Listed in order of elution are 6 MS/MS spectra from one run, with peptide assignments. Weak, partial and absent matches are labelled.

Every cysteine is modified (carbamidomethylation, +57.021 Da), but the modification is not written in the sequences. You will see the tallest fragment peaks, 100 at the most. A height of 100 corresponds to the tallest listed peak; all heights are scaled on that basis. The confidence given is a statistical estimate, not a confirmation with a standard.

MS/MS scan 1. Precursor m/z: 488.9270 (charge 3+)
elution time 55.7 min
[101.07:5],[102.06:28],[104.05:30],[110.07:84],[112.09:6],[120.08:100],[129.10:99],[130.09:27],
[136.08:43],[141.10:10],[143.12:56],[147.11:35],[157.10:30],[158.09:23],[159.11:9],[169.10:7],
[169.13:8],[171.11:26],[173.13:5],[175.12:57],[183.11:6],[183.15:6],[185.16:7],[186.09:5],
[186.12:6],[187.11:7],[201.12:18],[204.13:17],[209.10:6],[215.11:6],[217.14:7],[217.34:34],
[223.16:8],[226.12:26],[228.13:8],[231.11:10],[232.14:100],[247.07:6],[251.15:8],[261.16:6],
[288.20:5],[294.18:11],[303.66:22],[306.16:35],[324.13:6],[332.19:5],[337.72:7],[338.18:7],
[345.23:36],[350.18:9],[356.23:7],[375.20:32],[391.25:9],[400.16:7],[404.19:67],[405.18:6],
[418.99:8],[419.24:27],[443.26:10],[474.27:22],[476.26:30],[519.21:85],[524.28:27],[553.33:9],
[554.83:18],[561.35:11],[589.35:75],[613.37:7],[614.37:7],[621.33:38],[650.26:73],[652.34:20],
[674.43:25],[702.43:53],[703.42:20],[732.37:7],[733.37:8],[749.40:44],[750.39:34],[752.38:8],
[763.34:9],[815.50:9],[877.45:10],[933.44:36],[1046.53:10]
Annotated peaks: y1 = 175.12 | y2 = 232.14 | y4 = 404.19 | y5 = 519.21 | y6 = 650.26 | y7 = 763.34 | y9 = 933.44 | y10 = 1046.53 | b4 = 419.24 | b6 = 589.35 | b7 = 702.43 | b8 = 815.50 | y1-NH3 = 158.09 | y2-NH3 = 215.11 | a2 = 183.15 | a4 = 391.25 | a6 = 561.35 | a7 = 674.43 | internal-PAH = 306.16 | internal-PAHIG = 476.26 | M immonium = 104.05 | H immonium = 110.07 | R-NH3 immonium = 112.09
First choice: IPAHIGIIMDGN[Deamidated]GR
Confidence: secure
Monoisotopic mass: 1463.7555 Da | Measured neutral mass: 1463.759 Da | Order taken from the database: I1-H4, G11-N12

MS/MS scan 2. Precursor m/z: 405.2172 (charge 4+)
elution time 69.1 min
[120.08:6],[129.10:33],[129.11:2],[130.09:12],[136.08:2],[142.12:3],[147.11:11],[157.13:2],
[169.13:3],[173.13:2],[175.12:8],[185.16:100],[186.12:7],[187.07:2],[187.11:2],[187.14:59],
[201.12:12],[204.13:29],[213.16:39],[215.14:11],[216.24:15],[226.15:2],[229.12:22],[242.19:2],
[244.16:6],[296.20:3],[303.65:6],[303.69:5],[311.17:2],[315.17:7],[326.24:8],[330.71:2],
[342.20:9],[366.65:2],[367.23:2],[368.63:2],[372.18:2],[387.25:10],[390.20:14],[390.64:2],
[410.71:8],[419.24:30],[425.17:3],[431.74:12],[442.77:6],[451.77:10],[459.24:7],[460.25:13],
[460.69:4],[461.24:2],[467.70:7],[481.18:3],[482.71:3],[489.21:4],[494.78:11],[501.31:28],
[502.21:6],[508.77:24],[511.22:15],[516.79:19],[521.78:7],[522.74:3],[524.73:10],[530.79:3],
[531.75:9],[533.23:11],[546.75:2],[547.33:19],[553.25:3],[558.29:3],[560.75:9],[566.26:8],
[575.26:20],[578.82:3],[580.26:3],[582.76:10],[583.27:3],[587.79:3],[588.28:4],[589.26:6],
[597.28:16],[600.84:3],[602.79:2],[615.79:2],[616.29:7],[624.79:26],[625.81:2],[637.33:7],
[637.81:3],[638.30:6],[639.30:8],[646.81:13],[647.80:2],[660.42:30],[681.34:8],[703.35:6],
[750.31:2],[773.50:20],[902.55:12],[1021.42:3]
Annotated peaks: no assignments
First choice: not identified
Measured neutral mass: 1616.840 Da

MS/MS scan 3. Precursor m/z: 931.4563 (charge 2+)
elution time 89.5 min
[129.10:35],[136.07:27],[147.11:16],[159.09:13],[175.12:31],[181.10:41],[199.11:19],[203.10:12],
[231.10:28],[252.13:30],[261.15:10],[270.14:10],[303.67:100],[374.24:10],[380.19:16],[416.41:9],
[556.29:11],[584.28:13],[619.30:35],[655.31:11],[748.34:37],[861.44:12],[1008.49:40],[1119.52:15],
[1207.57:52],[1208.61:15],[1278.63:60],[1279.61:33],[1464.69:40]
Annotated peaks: y1 = 147.11 | y2 = 261.15 | y5 = 619.30 | y6 = 748.34 | y7 = 861.44 | y8 = 1008.49 | y10 = 1207.57 | y11 = 1278.63 | y12 = 1464.69 | b6 = 584.28 | b7 = 655.31 | y1-H2O = 129.10 | y9-NH3 = 1119.52 | b5-H2O = 380.19 | a6 = 556.29 | internal-PT-H2O = 181.10 | internal-PT = 199.11 | internal-ET-CO = 203.10 | internal-ET = 231.10 | internal-APT-H2O = 252.13 | internal-APT = 270.14 | W immonium = 159.09
First choice: GAPTAWAAQFIETEQNK
Confidence: secure
Monoisotopic mass: 1860.9006 Da | Measured neutral mass: 1860.898 Da | Order taken from the database: G1-A5, A8-Q9, T13-Q15

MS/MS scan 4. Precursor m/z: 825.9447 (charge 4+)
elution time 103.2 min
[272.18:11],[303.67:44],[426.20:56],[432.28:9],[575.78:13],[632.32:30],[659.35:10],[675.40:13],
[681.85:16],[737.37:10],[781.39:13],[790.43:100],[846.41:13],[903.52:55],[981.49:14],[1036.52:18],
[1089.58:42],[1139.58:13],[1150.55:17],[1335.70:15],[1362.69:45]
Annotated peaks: y4 = 432.28 | y7 = 675.40 | y8 = 790.43 | y9 = 903.52 | y10 = 1089.58 | b7 = 781.39 | b10 = 1036.52 | b11 = 1150.55 | b11^2+ = 575.78 | b12^2+ = 632.32 | b13 = 1362.69 | b13^2+ = 681.85 | internal-PVND = 426.20
First choice: SKDHAIEPSANLVPVNDPTLLWIN[Deamidated]SGVATLK
Confidence: probable
Monoisotopic mass: 3299.7402 Da | Measured neutral mass: 3299.750 Da | Order taken from the database: S1-E7, P8-A10, P14-L21, S25-V27, A28-K31

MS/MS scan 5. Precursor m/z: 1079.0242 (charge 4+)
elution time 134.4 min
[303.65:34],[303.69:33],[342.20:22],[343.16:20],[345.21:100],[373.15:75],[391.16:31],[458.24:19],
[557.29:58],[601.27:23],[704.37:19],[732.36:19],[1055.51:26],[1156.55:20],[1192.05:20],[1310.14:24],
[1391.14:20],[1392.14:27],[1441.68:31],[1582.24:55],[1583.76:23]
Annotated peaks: y3 = 345.21 | y5 = 557.29 | y6 = 704.37 | y24^2+ = 1391.14 | y28^2+ = 1582.24 | b3 = 391.16 | b6 = 732.36 | b3-H2O = 373.15 | b5-H2O = 601.27 | internal-IDL = 342.20 | internal-NID = 343.16
First choice: EFNIDLIMTAPSVVYHVYTTDGERLEVSNPSEFPDPTK at M+2
Confidence: uncertain
Measured neutral mass: 4312.068 Da (M+2 peak)

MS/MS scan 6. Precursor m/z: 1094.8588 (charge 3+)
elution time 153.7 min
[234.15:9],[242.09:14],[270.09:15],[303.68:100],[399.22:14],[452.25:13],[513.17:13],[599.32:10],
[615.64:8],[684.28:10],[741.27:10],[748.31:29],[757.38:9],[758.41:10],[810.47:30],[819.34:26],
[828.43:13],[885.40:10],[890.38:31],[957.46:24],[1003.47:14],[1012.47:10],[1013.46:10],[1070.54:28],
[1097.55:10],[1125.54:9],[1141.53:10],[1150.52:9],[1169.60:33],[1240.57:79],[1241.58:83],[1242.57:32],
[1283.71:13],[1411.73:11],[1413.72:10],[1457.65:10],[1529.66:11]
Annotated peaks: y7 = 748.31 | y8 = 819.34 | y9 = 890.38 | y10 = 1003.47 | y11 = 1150.52 | y14 = 1529.66 | b4 = 399.22 | b8 = 810.47 | internal-PIEDND = 684.28
First choice: AIVDLANLPIEDNDFLYDTFLAAGEDN[Deamidated]NAK
Confidence: uncertain
Runners-up: AIVDLANLPIEDNDFLYDTFLAAGEDNN[Deamidated]AK - uncertain
Measured neutral mass: 3281.555 Da

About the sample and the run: The sample was obtained from Streptococcus mutans serotype C. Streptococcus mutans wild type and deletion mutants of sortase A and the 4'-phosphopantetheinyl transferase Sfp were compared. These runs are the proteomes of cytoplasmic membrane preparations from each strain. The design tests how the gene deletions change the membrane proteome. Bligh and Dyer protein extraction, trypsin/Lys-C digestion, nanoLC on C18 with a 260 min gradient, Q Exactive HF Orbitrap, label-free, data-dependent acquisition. Sample details: material: cytoplasmic membrane; medium: Terleckyj defined medium; genotype: wild type. Digested with trypsin. Note that the instrument was Q Exactive HF.